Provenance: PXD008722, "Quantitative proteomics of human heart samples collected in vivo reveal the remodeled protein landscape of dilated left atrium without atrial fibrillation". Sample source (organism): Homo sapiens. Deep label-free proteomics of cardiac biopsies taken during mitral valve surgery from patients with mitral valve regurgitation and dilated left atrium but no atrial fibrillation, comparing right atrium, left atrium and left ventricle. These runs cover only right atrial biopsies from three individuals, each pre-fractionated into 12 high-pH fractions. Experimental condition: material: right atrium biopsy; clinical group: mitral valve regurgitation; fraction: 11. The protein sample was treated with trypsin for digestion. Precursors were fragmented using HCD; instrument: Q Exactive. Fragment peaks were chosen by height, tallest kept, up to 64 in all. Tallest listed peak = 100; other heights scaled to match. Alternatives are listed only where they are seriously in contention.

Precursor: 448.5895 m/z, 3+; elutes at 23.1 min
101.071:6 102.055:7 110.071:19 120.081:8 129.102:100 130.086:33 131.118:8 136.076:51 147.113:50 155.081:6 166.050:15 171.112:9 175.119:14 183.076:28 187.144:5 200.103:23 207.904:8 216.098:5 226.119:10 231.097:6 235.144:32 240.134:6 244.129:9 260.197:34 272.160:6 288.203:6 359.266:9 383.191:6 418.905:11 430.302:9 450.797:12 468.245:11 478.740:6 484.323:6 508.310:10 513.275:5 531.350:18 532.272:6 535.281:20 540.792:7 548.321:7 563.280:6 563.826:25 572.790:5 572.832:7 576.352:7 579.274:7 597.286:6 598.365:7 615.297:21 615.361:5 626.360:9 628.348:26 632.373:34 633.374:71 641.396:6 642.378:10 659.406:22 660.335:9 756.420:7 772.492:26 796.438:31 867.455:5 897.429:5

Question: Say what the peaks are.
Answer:
- y1, 147.11
- y2, 260.20
- y3, 359.27
- y4, 430.30
- y5, 531.35
- y6, 659.41
- y7, 772.49
- y8^2, 450.80
- y9^2, 508.31
- y10^2, 572.83
- b2, 200.10
- y1-18, 129.10
- y1-17, 130.09
- y6-18, 641.40
- y6-17, 642.38
- y10-18^2, 563.83
- y11-17^2, 628.35
- b2-17, 183.08
- b8-17, 897.43
- internal TAV, 272.16
- imm. Q, 101.07
- imm. E, 102.06

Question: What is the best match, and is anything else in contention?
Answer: AQEDKLQTAVLK, 99%

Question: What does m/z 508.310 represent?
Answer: The peak at m/z 508.310 is assigned to y9^2, which represents the last 9 residues (DKLQTAVLK), charge 2+.

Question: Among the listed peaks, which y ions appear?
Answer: y1, y2, y3, y4, y5, y6, y7, y8, y9 and y10.

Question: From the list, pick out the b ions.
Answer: b2.